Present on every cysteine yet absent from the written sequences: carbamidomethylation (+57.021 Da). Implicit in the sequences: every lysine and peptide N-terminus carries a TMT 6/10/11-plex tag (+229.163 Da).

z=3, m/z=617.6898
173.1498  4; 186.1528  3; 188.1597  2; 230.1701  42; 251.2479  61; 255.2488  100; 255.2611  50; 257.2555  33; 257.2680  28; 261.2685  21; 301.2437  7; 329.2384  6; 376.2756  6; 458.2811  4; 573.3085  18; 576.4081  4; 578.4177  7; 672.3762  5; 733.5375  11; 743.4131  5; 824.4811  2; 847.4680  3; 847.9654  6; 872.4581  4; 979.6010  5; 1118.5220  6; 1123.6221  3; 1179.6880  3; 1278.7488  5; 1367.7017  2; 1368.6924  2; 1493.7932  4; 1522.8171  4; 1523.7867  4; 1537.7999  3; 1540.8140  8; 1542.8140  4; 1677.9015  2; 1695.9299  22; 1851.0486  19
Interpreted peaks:
230.1701 tag ion
301.2437 a1
329.2384 b1
376.2756 y1
458.2811 b2
573.3085 b3
672.3762 b4
733.5375 y2
743.4131 b5
872.4581 b6
979.6010 y4
1118.5220 b8
1179.6880 y6
1278.7488 y7
1522.8171 y9
1851.0486 parent
First choice: VEDVAEMDKK (prob. 0.99)
Elemental formula: C72[13C]12H142N15[15N]3O25S
Precursor mass error: +2.6 ppm
Cleavages seen: 8 of 9
From protein: Alpha-1,4 glucan phosphorylase (A0A3Q2CIL7)
Location: 759-768
Order not fixed by the main ion series: M7-D8

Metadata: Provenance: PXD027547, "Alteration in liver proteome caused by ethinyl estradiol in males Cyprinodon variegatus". Species of origin: Cyprinodon variegatus. The digest was prepared with trypsin. The mass spectrometer was LTQ Orbitrap Elite.